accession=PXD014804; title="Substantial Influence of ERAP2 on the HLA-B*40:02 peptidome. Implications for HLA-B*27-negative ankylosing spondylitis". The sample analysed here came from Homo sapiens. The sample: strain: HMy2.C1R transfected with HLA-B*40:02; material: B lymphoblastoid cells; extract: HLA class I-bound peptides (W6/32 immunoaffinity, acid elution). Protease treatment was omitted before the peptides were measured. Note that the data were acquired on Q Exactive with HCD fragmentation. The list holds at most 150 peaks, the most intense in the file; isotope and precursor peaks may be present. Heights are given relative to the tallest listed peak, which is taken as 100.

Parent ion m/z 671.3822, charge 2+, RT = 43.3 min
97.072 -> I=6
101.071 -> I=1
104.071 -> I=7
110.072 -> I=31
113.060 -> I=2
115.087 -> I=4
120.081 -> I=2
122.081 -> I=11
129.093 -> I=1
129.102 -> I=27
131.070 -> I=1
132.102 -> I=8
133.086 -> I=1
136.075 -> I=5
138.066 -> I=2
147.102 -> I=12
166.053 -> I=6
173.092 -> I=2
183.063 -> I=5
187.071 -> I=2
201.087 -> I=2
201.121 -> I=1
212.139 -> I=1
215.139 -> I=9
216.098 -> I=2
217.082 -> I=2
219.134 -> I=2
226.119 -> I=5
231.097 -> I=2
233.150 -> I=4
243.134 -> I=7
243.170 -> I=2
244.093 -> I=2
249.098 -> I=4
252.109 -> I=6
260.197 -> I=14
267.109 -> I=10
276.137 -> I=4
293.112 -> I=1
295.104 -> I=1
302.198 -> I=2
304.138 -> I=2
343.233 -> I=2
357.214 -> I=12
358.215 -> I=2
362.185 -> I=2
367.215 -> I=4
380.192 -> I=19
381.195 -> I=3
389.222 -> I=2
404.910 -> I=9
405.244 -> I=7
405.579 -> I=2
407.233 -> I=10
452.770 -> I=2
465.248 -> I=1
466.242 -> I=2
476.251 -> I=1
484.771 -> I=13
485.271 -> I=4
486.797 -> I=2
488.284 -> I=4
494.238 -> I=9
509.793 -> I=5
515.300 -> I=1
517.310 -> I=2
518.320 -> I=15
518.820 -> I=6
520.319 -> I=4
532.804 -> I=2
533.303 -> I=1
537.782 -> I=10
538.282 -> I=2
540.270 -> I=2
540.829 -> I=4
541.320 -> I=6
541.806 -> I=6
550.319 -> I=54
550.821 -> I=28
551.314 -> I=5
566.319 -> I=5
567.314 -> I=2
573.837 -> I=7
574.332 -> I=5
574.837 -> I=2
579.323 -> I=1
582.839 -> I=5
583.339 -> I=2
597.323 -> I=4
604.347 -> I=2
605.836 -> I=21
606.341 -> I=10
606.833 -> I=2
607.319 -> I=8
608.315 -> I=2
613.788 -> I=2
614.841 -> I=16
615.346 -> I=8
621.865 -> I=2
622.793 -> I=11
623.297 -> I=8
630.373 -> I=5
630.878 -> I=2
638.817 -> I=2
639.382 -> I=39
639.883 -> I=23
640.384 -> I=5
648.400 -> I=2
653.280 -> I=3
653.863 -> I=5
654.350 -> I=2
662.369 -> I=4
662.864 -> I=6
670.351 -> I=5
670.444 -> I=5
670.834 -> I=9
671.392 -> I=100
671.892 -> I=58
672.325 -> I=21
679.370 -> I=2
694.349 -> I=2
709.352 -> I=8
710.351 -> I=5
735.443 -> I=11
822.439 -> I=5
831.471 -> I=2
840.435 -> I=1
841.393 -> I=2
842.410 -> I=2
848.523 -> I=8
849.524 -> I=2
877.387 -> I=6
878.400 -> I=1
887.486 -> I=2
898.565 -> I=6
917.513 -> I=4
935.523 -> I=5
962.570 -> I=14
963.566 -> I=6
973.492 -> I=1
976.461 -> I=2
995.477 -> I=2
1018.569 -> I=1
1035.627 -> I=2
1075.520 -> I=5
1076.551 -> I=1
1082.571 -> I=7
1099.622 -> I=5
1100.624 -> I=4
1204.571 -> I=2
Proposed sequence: IEHNLSKIM(+15.99)KL
Posterior probability: 99%
Modified residues: oxidation on M9 | Calculated mass: 1340.7486 Da | Mass error: +0.9 ppm | Species: Homo sapiens | Precursor neutral mass: 1340.750 Da | Residues whose order the peaks leave open: none
Labelled peaks: immonium H 110.072, y1 132.102, int LS 201.121, a2 215.139, b2 243.134, y2-NH3 243.170, int EH-H2O 249.098, int HN 252.109, y2 260.197, int EH 267.109, int M(+15.99)K 276.137, y3-CH4SO 343.233, b3-H2O 362.185, b3 380.192, b3 iso1 381.195, y3-H2O 389.222, y3 407.233, a4 466.242, int SKIM(+15.99) 476.251, b4 494.238, y9-CH4SO^2 518.320, y9-CH4SO^2 iso1 518.820, y4 520.319, y9-H2O^2 541.320, y9-NH3^2 541.806, y9^2 550.319, y9^2 iso1 550.821, a5 579.323, y10-CH4SO^2 582.839, y10-CH4SO^2 iso1 583.339, b10-NH3^2 597.323, b10^2 605.836, b10^2 iso1 606.341, b5 607.319, y10^2 614.841, y10^2 iso1 615.346, prec-CH4SO^2 639.382, prec-CH4SO^2 iso1 639.883, prec-CH4SO^2 iso2 640.384, prec-H2O^2 662.369, prec-NH3^2 662.864, b6 694.349, y6 735.443, b7 822.439, y7 848.523, y7 iso1 849.524, b8-H2O 917.513, b8 935.523, y8 962.570, y8 iso1 963.566, b9-CH4SO 1018.569, y9-CH4SO 1035.627, b9 1082.571, y9 1099.622, y9 iso1 1100.624